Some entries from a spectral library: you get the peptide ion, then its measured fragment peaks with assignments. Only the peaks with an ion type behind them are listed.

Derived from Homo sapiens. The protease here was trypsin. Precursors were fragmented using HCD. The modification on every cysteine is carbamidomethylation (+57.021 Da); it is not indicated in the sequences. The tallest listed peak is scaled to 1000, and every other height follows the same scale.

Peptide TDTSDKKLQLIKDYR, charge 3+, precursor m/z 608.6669
{175.119, 99} = y1
{189.087, 234} = a2
{199.072, 41} = b2-H2O
{217.082, 285} = b2
{242.150, 47} = internal LQ
{242.187, 39} = internal KL
{244.129, 49} = internal DK
{318.130, 37} = b3
{321.156, 45} = y2-NH3
{338.182, 1000} = y2
{355.235, 34} = internal LQL
{453.208, 92} = y3
{502.960, 43} = y12^3
{524.813, 44} = y8^2
{536.644, 57} = y13^3
{574.985, 38} = y14^3
{581.303, 230} = y4
{588.859, 71} = y9^2
{652.906, 81} = y10^2
{694.387, 177} = y5
{710.422, 70} = y11^2
{734.908, 55} = b13-H2O^2
{743.911, 48} = b13^2
{753.940, 67} = y12^2
{754.435, 85} = y12^2 M+1
{804.458, 125} = y13^2
{807.473, 143} = y6
{861.978, 58} = y14^2
{918.510, 46} = y7-NH3
{935.531, 136} = y7
{1048.615, 142} = y8
{1176.717, 57} = y9
Conf.: 0.99

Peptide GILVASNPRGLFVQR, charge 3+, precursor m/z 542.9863
{120.081, 23} = imm F
{143.118, 396} = a2
{171.113, 184} = b2
{175.119, 102} = y1
{185.165, 168} = internal LV-CO
{213.160, 62} = internal LV
{284.197, 173} = b3
{286.151, 26} = y2-NH3
{383.266, 16} = b4
{478.278, 52} = y8-NH3^2
{486.792, 51} = y8^2
{535.297, 19} = y9-NH3^2
{536.985, 29} = prec-H2O^3
{549.317, 19} = y4
{587.329, 199} = y10^2
{613.843, 28} = y11-H2O^2
{622.847, 1000} = y11^2
{663.382, 18} = y12-H2O^2
{663.870, 23} = y12-NH3^2
{672.382, 791} = y12^2
{719.419, 57} = y6
{728.923, 649} = y13^2
{858.487, 15} = y7-NH3
{955.548, 69} = y8-NH3
{1156.628, 22} = y10-NH3
Conf.: 0.99

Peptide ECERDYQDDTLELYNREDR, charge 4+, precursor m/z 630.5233
{101.071, 114} = imm Q
{102.055, 173} = a1
{112.087, 71} = imm R-NH3
{136.076, 1000} = imm Y
{175.119, 666} = y1
{187.143, 156} = internal TL-CO
{215.139, 179} = internal TL
{231.061, 82} = internal DD
{243.133, 110} = internal LE
{272.069, 156} = b2-H2O
{272.135, 81} = y2-H2O
{290.145, 326} = y2
{312.154, 208} = internal DTL-H2O
{330.166, 103} = internal DTL
{336.623, 79} = b5-H2O^2
{401.175, 70} = y3-H2O
{426.699, 66} = y6^2
{483.242, 296} = y7^2
{538.759, 68} = y8-H2O^2
{547.765, 294} = y8^2
{557.212, 162} = b4-H2O
{604.305, 299} = y9^2
{654.830, 527} = y10^2
{672.234, 930} = b5-H2O
{690.245, 62} = b5
{703.832, 66} = y11-NH3^2
{712.343, 312} = y11^2
{761.343, 67} = y12-NH3^2
{769.854, 317} = y12^2
{825.342, 134} = b13-H2O^2
{835.300, 247} = b6-H2O
{853.309, 102} = b6
{948.451, 140} = y7-NH3
{963.355, 68} = b7-H2O
{1077.485, 127} = y8-NH3
Conf.: 0.99